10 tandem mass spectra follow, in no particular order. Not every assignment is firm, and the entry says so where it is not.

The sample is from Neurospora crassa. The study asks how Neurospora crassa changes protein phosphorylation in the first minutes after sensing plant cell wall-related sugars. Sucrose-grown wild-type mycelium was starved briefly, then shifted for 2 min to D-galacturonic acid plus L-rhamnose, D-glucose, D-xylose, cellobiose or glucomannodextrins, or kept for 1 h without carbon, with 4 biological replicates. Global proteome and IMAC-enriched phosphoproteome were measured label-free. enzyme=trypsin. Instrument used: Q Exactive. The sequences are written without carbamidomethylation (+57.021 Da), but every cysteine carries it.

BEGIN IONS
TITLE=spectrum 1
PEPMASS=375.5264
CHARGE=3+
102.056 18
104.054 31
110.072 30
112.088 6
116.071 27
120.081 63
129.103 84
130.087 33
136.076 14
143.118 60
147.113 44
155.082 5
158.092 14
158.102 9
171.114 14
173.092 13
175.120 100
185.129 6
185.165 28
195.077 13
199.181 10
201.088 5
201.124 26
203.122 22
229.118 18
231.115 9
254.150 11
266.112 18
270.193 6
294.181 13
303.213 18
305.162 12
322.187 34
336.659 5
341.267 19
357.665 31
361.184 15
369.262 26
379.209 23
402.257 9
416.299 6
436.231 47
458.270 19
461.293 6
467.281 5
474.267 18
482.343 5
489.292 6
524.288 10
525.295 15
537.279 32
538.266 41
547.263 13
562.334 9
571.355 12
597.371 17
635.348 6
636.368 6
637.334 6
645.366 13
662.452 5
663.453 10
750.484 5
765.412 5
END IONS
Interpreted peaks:
147.113	y1
294.181	y2
636.368	y5
765.412	y6
231.115	b2
129.103	y1-H2O
130.087	y1-NH3
203.122	a2
102.056	immonium E
104.054	immonium M
120.081	immonium F
Proposed sequence: MVEEAE(+14.02)KFK
Probability correct: 0.60
Could also be: MVEEAEK(+14.02)FK (confidence 0.10)
These differ only in where the modification sits.

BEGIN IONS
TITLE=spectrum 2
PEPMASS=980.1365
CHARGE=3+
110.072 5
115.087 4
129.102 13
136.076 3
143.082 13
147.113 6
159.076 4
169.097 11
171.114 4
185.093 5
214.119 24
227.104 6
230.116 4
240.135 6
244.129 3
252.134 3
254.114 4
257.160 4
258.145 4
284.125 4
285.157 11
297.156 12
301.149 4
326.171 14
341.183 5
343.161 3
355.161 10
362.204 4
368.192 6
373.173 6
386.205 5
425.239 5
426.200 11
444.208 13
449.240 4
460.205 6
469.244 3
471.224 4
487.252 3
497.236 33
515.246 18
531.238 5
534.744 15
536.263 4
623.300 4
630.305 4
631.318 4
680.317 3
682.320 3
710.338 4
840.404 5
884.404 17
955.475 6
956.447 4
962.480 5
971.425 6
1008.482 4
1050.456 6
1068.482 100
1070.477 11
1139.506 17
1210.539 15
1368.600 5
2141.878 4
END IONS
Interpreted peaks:
147.113	y1
362.204	y3
449.240	y4
536.263	y5
623.300	y6
710.338	y7
884.404	y9
971.425	y10
1068.482	y11
534.744	y11++
1139.506	y12
1210.539	y13
1368.600	y15
143.082	b2
214.119	b3
285.157	b4
386.205	b5
515.246	b6
840.404	b9
129.102	y1-H2O
257.160	y2-H2O
258.145	y2-NH3
1050.456	y11-H2O
368.192	b5-H2O
497.236	b6-H2O
1008.482	b11-H2O
115.087	a2
487.252	a6
159.076	internal TG
169.097	internal AP
171.114	internal AV
185.093	internal PS
227.104	internal EP
230.116	internal SAA
240.135	internal AAP
244.129	internal AAT
301.149	internal SAAA
326.171	internal PEV
343.161	internal GVDA
373.173	internal AATE
425.239	internal PEVV
Proposed sequence: AAAATEPEVVSTGVDAVSAAAPSSSSSSSSQK selected as M+2
Probability correct: 0.99
Mods: none
Monoisotopic mass: 2935.3894 Da
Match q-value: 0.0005
Stretches of unproven order: P7-V9, V10-V17, S18-A19, S30-Q31

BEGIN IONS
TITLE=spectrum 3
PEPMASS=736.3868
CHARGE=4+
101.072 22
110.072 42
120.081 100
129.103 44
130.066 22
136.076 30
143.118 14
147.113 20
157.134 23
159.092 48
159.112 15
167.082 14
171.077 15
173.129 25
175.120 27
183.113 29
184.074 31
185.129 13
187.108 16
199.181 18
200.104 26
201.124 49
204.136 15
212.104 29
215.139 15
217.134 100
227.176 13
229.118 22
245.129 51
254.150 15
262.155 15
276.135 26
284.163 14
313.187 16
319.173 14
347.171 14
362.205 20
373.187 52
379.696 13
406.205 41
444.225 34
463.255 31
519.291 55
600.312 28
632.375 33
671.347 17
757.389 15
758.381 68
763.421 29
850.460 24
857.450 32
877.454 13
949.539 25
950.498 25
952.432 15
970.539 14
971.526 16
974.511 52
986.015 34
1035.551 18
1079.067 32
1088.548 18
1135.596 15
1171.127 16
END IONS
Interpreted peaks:
147.113	y1
204.136	y2
362.205	y4
463.255	y5
600.312	y6
671.347	y7
758.381	y8
379.696	y8++
857.450	y9
970.539	y10
950.498	y18++
986.015	y19++
1035.551	y20++
1079.067	y21++
1135.596	y22++
1171.127	y23++
229.118	b2
971.526	b9
129.103	y1-H2O
187.108	y2-NH3
201.124	a2
313.187	internal QAL
347.171	internal FQA
373.187	internal PFQ
444.225	internal PFQA
101.072	immonium Q
110.072	immonium H
120.081	immonium F
Proposed sequence: LDPFQALSVASIEREESVLVSAHTSAGK selected as M+1
Probability correct: 0.98
Mods: none
Monoisotopic mass: 2940.5193 Da
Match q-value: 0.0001
Stretches of unproven order: L1-D2, P3-Q5, S11-V18, S25-A26

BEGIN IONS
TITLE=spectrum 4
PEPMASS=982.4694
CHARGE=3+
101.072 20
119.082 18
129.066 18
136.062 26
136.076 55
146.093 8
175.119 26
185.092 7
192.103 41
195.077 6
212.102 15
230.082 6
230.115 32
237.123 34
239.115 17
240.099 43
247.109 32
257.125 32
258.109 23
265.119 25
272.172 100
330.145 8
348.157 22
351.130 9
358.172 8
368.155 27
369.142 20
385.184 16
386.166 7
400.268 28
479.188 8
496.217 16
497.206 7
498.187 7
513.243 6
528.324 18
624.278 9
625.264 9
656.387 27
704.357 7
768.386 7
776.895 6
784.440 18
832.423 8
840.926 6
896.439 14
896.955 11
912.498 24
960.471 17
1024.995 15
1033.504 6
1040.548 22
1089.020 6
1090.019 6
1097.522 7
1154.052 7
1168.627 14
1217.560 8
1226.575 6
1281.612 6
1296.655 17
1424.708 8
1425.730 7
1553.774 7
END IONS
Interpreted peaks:
175.119	y1
272.172	y2
400.268	y3
528.324	y4
656.387	y5
784.440	y6
912.498	y7
1040.548	y8
1168.627	y9
1296.655	y10
1424.708	y11
776.895	y12++
840.926	y13++
1033.504	y16++
1097.522	y17++
265.119	b2
704.357	y11-NH3++
768.386	y12-NH3++
832.423	y13-NH3++
896.439	y14-NH3++
960.471	y15-NH3++
1024.995	y16-NH3++
1089.020	y17-NH3++
1217.560	y19-NH3++
1281.612	y20-NH3++
247.109	b2-H2O
348.157	b3-H2O
237.123	a2
212.102	internal TQ-H2O
230.115	internal TQ
240.099	internal QE-H2O
257.125	internal QQ
258.109	internal QE
358.172	internal TQQ
368.155	internal QQE-H2O
385.184	internal QQQ
386.166	internal QQE
513.243	internal QQQQ
101.072	immonium Q
136.076	immonium Y
Proposed sequence: YTTQQEQEQQQQQQQQQQQQKPR selected as M+1
Probability correct: 0.80
Could also be: YTTQQ(+0.98)EQEQQQQQQQQQQQQKPR (confidence 0.10)
The 1 Da shift has two readings: isotope or deamidation.

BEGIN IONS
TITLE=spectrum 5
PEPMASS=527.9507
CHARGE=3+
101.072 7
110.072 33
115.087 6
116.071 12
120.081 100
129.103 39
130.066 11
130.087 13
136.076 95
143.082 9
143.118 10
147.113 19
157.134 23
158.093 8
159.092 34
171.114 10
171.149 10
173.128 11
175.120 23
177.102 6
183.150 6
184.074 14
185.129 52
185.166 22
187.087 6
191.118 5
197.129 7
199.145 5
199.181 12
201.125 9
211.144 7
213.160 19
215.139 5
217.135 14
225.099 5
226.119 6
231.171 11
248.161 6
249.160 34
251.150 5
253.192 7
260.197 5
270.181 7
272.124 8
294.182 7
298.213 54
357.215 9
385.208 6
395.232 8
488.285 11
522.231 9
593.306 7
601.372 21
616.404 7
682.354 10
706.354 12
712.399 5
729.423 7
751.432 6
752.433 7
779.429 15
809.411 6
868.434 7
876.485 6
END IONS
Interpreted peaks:
175.120	y1
488.285	y4
601.372	y5
729.423	y6
876.485	y7
225.099	b2
522.231	b5
706.354	b7
158.093	y1-NH3
712.399	y6-NH3
385.208	internal QLE(+14.02)
101.072	immonium Q
110.072	immonium H
120.081	immonium F
Proposed sequence: HSEPALAFQLE(+14.02)LGR
Probability correct: 0.70

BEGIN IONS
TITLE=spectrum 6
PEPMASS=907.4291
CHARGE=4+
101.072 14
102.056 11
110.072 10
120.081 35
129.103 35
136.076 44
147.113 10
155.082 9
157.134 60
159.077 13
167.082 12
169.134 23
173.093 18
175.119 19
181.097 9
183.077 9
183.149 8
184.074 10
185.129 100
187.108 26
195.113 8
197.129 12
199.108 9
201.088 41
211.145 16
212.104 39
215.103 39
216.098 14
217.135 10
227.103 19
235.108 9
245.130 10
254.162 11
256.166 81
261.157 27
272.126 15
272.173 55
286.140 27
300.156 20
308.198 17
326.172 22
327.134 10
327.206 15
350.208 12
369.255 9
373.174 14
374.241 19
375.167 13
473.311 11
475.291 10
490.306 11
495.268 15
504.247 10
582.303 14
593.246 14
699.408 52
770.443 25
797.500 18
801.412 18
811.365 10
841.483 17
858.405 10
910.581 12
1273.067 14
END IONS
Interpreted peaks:
147.113	y1
261.157	y3
374.241	y4
473.311	y5
699.408	y7
350.208	y7++
770.443	y8
841.483	y9
185.129	b2
300.156	b3
504.247	b5
129.103	y1-H2O
187.108	y2-NH3
1273.067	y24-H2O++
157.134	a2
326.172	internal PEV
327.206	internal VIGG
490.306	internal FLKT
102.056	immonium E
120.081	immonium F
136.076	immonium Y
Proposed sequence: IADFGLSNIMTDGNFLKTSCGSPNY(+79.97)AAPEVIGGK selected as M+2
Probability correct: 0.40
Could also be: IADFGLS(+79.97)NIMTDGNFLKTSCGSPNYAAPEVIGGK selected as M+2 (confidence 0.15); IADFGLSNIMTDGNFLKTSCGS(+79.97)PNYAAPEVIGGK selected as M+2 (confidence 0.15); IADFGLSNIMT(+79.97)DGNFLKTSCGSPNYAAPEVIGGK selected as M+2 (confidence 0.05)
These differ only in where the modification sits.

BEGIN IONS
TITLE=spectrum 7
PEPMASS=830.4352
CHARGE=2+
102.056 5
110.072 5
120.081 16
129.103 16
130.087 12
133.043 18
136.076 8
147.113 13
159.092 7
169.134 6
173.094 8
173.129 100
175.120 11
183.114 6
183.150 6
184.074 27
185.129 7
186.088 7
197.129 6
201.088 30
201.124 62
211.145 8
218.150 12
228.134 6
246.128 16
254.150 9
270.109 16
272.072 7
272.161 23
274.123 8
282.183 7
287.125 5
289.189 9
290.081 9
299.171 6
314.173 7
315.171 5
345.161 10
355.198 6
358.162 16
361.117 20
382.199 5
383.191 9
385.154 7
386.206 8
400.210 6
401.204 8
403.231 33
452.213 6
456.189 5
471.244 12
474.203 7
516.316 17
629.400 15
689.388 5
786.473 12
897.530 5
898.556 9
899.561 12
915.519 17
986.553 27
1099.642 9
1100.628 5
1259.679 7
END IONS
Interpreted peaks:
147.113	y1
218.150	y2
289.189	y3
403.231	y4
516.316	y5
629.400	y6
915.519	y8
986.553	y9
1099.642	y10
1259.679	y11
201.124	b2
272.161	b3
401.204	b4
129.103	y1-H2O
130.087	y1-NH3
386.206	y4-NH3
183.114	b2-H2O
254.150	b3-H2O
383.191	b4-H2O
173.129	a2
173.094	internal AE-CO
185.129	internal IA
186.088	internal NA
201.088	internal AE
228.134	internal IN
246.128	internal CL-CO
272.072	internal EC-H2O
274.123	internal CL
287.125	internal E(+14.02)E(+14.02)
290.081	internal EC
299.171	internal INA
314.173	internal IAE
345.161	internal CLA
358.162	internal AE(+14.02)E(+14.02)
361.117	internal AEC
382.199	internal E(+14.02)E(+14.02)L-H2O
400.210	internal E(+14.02)E(+14.02)L
471.244	internal LAE(+14.02)E(+14.02)
474.203	internal IAEC
102.056	immonium E
133.043	immonium C(cam)
Proposed sequence: SIAECLAE(+14.02)E(+14.02)LINAAK
Probability correct: 0.90
Mods: methylation on E8 and methylation on E9
Monoisotopic mass: 1658.8549 Da
Stretches of unproven order: S1-I2

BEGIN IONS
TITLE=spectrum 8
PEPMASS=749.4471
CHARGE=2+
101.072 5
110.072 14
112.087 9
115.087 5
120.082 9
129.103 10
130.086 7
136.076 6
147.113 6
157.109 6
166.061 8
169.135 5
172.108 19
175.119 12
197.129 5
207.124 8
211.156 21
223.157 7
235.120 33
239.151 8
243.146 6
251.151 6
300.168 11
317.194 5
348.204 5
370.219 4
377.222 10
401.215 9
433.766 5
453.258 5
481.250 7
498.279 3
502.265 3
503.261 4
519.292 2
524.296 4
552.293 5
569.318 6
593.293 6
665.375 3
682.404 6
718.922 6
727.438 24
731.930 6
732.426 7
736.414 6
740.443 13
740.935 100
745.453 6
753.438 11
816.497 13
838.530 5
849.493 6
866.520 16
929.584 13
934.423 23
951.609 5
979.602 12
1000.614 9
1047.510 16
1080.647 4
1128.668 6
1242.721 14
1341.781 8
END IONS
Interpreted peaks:
317.194	y3
519.292	y5
745.453	y7
816.497	y8
929.584	y9
1000.614	y10
1128.668	y11
1242.721	y12
1341.781	y13
370.219	b3
498.279	b4
569.318	b5
682.404	b6
753.438	b7
377.222	b7++
866.520	b8
433.766	b8++
979.602	b9
1080.647	b10
172.108	y1-NH3
243.146	y2-NH3
300.168	y3-NH3
401.215	y4-NH3
502.265	y5-NH3
727.438	y7-H2O
239.151	b2-NH3
481.250	b4-NH3
552.293	b5-NH3
665.375	b6-NH3
736.414	b7-NH3
849.493	b8-NH3
838.530	a8
951.609	a9
740.443	parent-H2O++
740.935	parent-NH3++
101.072	immonium Q
112.087	immonium R-NH3
Proposed sequence: RVNQAIALLTTGAR(+14.02)
Probability correct: 0.75

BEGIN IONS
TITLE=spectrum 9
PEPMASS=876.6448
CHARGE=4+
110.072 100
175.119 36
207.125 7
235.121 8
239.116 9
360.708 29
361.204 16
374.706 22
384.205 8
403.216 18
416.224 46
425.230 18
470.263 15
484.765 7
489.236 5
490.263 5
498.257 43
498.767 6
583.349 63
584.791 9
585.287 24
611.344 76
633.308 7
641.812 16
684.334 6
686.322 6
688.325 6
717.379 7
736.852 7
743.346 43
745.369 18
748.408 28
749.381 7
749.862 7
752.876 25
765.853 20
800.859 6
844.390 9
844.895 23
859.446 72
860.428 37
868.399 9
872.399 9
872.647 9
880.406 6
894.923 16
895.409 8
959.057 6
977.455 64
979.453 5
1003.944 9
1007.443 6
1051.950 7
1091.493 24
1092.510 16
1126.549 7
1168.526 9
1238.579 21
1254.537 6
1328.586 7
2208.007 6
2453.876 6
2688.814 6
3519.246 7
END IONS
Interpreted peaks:
175.119	y1
585.287	y5
686.322	y6
743.346	y7
880.406	y8
977.455	y9
489.236	y9++
1091.493	y10
1238.579	y11
688.325	y12++
736.852	y13++
800.859	y15++
844.390	y16++
894.923	y17++
1168.526	y22++
1254.537	y24++
361.204	b3
498.257	b4
611.344	b5
748.408	b6
374.706	b6++
425.230	b7++
498.767	b8++
584.791	b10++
641.812	b11++
749.862	b13++
1007.443	b28+++
1051.950	y20-H2O++
416.224	b7-H2O++
633.308	b11-NH3++
470.263	a4
583.349	a5
872.399	parent-NH3++++
207.125	internal PH-CO
235.121	internal PH
239.116	internal HT
110.072	immonium H
872.647	parent-NH3++++ isotope
Proposed sequence: RGFHIHTFGDNTN(+0.98)GCTSAGPHFNPHGTTHGDR
Probability correct: 0.40
Could also be: RGFHIHTFGDNTNGCTSAGPHFNPHGTTHGDR selected as M+1 (confidence 0.10)
The 1 Da shift has two readings: isotope or deamidation.

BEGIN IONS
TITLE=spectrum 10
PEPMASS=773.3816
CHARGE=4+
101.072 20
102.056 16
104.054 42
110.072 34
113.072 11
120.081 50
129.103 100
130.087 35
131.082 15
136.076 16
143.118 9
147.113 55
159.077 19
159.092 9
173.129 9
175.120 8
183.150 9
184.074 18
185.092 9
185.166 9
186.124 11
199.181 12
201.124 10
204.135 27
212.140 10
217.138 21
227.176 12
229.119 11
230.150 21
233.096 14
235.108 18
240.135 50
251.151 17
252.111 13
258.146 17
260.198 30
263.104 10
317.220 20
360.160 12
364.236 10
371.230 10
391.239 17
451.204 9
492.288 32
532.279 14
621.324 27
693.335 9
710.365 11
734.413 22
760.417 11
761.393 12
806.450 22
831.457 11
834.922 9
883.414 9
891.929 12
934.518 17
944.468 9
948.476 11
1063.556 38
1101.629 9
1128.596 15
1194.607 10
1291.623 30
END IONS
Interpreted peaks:
147.113	y1
260.198	y2
391.239	y3
492.288	y4
621.324	y5
734.413	y6
1291.623	y11
710.365	y12++
891.929	y15++
948.476	y16++
159.077	b2
258.146	b3
371.230	b4
806.450	b8
934.518	b9
1063.556	b10
532.279	b10++
1194.607	b11
129.103	y1-H2O
130.087	y1-NH3
883.414	y15-NH3++
240.135	b3-H2O
131.082	a2
230.150	a3
173.129	internal TV-CO
186.124	internal KG
199.181	internal LL-CO
201.124	internal TV
227.176	internal LL
229.119	internal LD
233.096	internal TM
235.108	internal DF-CO
251.151	internal LH
252.111	internal HN
263.104	internal DF
360.160	internal MLD
364.236	internal LLH
451.204	internal HNAQ
101.072	immonium Q
102.056	immonium E
104.054	immonium M
110.072	immonium H
120.081	immonium F
Proposed sequence: GTVLLHNAQEMLDFTKGEENQLETMIK selected as M+1
Probability correct: 0.85
Mods: none
Monoisotopic mass: 3088.5209 Da
Stretches of unproven order: G1-T2, L5-A8, D13-T15, G17-Q21